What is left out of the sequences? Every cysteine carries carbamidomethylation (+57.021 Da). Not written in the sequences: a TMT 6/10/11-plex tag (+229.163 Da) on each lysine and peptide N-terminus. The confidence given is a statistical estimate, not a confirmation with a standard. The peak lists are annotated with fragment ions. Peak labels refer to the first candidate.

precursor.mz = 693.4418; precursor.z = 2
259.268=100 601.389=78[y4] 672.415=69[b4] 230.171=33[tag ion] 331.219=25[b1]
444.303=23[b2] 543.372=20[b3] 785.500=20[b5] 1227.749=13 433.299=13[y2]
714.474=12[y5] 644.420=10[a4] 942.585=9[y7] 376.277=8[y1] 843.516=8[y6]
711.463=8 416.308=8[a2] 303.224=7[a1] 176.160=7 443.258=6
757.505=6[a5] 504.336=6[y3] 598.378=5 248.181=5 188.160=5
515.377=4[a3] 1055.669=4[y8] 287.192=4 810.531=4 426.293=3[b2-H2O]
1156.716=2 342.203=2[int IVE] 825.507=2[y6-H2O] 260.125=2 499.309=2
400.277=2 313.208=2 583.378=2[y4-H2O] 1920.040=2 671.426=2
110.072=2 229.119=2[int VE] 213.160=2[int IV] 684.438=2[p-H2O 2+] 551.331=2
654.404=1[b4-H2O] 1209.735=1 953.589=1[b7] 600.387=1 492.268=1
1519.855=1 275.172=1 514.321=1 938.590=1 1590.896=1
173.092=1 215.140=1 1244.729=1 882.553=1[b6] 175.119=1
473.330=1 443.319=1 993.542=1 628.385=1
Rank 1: TIVEIPAGK
How sure: 99%
Lower-ranked matches: n/a
Chemical formula: C58[13C]8H114N12[15N]2O17; Error: -0.4 ppm; Bond coverage: 8 of 8; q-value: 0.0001; Residues whose order the peaks leave open: none

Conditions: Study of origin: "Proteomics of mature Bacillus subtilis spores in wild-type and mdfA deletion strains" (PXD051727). Origin (species): Bacillus subtilis PY79. The study asks how metabolic differentiation during sporulation, which depends on the mdfA (yjbA) gene, affects the proteome of mature Bacillus subtilis spores. Wild-type and mdfA deletion spores were labelled with two TMT10plex tags (129C and 130N), combined, and split into eight high-pH reversed-phase fractions. Sample details: strain: PY79; material: mature spores; extract: high pH reversed-phase peptide fraction; fraction: 5. Protein digestion was performed with trypsin. The instrument in this experiment was Orbitrap Fusion.